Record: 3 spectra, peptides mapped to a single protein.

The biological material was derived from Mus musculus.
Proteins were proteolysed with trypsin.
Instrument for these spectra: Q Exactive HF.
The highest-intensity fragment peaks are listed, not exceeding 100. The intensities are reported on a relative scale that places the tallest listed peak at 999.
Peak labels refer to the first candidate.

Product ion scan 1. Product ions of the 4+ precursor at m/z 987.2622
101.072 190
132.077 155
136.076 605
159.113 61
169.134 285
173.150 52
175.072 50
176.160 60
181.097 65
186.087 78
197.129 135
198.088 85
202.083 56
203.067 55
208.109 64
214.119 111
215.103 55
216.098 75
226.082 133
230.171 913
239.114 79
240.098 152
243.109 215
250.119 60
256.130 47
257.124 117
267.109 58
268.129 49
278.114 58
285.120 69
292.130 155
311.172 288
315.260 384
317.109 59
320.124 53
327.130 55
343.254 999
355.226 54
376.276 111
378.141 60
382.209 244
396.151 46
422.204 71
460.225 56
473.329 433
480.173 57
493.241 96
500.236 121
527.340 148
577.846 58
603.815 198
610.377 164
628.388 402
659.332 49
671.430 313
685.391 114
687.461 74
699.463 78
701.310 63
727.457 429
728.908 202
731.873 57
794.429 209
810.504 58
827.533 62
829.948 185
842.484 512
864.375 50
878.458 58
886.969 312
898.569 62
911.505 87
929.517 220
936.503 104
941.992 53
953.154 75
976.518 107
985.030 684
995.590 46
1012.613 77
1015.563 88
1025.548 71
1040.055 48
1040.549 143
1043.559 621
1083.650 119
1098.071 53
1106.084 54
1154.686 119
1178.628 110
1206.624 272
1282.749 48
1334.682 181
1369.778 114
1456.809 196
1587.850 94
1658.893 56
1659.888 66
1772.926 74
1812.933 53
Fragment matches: 101.072 [imm Q], 136.076 [imm Y], 169.134 [int PV-28], 175.072 [int SS], 186.087 [int NA], 197.129 [int PV], 198.088 [int QS-18], 202.083 [int SN], 203.067 [int DS], 214.119 [int VN], 215.103 [int VD], 216.098 [int QS], 230.171 [tag ion], 243.109 [int NQ], 250.119 [int NY-28], 257.124 [int QQ], 278.114 [int NY], 292.130 [int YQ], 311.172 [int PVN], 315.260 [a1], 317.109 [int DSN], 343.254 [b1], 376.276 [y1], 382.209 [int PVNA], 473.329 [y2], 480.173 [int DSNY], 500.236 [int PSTVD], 527.340 [b3], 577.846 [y9(2+)], 610.377 [b4-18], 628.388 [b4], 671.430 [y4], 685.391 [y11(2+)], 699.463 [a5], 727.457 [b5], 728.908 [y12(2+)], 794.429 [y13(2+)], 810.504 [y5-17], 827.533 [y5], 829.948 [y14(2+)], 842.484 [b6], 878.458 [y15-17(2+)], 886.969 [y15(2+)], 898.569 [y6], 911.505 [b7-18], 929.517 [b7], 936.503 [y16(2+)], 976.518 [y17-17(2+)], 985.030 [y17(2+)], 995.590 [y7-17], 1012.613 [y7], 1015.563 [a8], 1025.548 [b8-18], 1040.055 [y18-18(2+)], 1040.549 [y18-17(2+)], 1043.559 [b8], 1083.650 [y8], 1106.084 [y19(2+)], 1154.686 [y9], 1178.628 [a9], 1206.624 [b9], 1282.749 [y10], 1334.682 [b10], 1369.778 [y11], 1456.809 [y12], 1587.850 [y13], 1658.893 [y14], 1659.888 [y14 iso1], 1772.926 [y15]
First choice: (tmt)-IPSTVDSNYQQSSVNQPVNAMSSQAANARPTPK(tmt) 99%

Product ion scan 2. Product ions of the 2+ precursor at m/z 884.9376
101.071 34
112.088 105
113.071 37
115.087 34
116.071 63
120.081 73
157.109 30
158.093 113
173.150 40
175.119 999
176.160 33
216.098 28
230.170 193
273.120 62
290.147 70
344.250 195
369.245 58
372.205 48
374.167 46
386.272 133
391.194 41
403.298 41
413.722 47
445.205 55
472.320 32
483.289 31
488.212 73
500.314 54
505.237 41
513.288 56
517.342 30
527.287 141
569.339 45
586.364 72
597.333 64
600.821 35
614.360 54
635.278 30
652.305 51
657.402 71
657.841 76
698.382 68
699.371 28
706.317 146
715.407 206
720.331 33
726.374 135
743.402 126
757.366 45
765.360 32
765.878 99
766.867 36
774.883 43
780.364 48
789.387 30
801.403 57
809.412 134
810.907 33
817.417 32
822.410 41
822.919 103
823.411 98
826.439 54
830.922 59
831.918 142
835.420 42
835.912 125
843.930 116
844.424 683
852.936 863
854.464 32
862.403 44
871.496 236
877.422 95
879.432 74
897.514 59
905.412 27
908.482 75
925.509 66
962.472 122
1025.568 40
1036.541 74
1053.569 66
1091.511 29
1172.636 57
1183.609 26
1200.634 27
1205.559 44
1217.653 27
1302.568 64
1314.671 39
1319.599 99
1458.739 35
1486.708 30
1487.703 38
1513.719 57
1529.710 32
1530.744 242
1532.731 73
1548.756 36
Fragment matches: 101.071 [imm Q], 112.088 [imm R-17], 120.081 [imm F], 157.109 [y1-18], 158.093 [y1-17], 175.119 [y1], 230.170 [tag ion], 273.120 [y2-17], 290.147 [y2], 374.167 [y3-17], 386.272 [b1], 391.194 [y3], 472.320 [a2], 483.289 [b2-17], 488.212 [y4-17], 500.314 [b2], 505.237 [y4], 586.364 [a3], 597.333 [b3-17], 614.360 [b3], 635.278 [y10(2+)], 652.305 [y5], 715.407 [a4], 726.374 [b4-17], 743.402 [b4], 780.364 [y6], 826.439 [b5-64], 852.936 [p-64(2+)], 862.403 [y7-17], 879.432 [y7], 925.509 [b6-64], 962.472 [y8-64], 1053.569 [b7-64], 1091.511 [y9-64], 1200.634 [b8-64], 1205.559 [y10-64], 1314.671 [b9-64], 1319.599 [y11-64], 1530.744 [b11-64]
First choice: (tmt)-RNNEM(ox)VQFNTDR 99%

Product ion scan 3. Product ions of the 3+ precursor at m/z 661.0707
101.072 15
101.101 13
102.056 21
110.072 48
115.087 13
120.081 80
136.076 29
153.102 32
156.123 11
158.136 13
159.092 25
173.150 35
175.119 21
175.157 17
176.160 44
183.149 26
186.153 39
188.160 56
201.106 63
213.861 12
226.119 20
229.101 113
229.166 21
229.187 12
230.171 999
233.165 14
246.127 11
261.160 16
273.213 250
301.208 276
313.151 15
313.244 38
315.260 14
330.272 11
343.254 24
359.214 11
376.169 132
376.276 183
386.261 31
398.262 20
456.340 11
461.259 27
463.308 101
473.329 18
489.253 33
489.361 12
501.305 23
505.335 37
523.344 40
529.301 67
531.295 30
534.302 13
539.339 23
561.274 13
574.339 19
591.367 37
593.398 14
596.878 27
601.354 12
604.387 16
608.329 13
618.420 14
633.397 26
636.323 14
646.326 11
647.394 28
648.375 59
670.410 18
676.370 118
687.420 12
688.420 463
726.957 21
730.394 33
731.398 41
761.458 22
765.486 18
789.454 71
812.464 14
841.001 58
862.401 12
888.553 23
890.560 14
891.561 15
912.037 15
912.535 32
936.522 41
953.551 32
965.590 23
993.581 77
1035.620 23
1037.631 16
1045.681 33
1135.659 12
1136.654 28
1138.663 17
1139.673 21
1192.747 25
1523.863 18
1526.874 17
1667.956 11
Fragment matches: 101.072 [imm Q], 120.081 [imm F], 201.106 [int PM-28], 226.119 [int PQ], 229.101 [int PM], 230.171 [tag ion], 233.165 [int FI-28], 261.160 [int FI], 273.213 [a1], 301.208 [b1], 313.151 [int PQS], 376.169 [int PMF], 376.276 [y1], 398.262 [b2], 463.308 [y2], 489.253 [int PMFI], 501.305 [a3], 505.335 [int FK(tmt)], 523.344 [y5(2+)], 529.301 [b3], 574.339 [y3-17], 591.367 [y3], 596.878 [y6(2+)], 618.420 [int IFK(tmt)], 636.323 [int PMFIF], 647.394 [b7(2+)], 648.375 [a4], 670.410 [y4-18], 676.370 [b4], 688.420 [y4], 726.957 [y8(2+)], 761.458 [a5], 765.486 [int FIFK(tmt)], 789.454 [b5], 841.001 [y10(2+)], 936.522 [b6], 993.581 [int PMFIFK(tmt)], 1045.681 [y5], 1192.747 [y6]
First choice: (tmt)-APMFIFK(tmt)PQSK(tmt) 99%

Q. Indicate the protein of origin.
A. Myotilin (Myot, Q9JIF9).

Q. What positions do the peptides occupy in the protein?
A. IPSTVDSNYQQSSVNQPVNAMSSQAANARPTPK (111-143), APMFIFKPQSK (346-356), RNNEMVQFNTDR (382-393).

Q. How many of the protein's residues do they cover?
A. That is 56 of 496 residues, so 11%.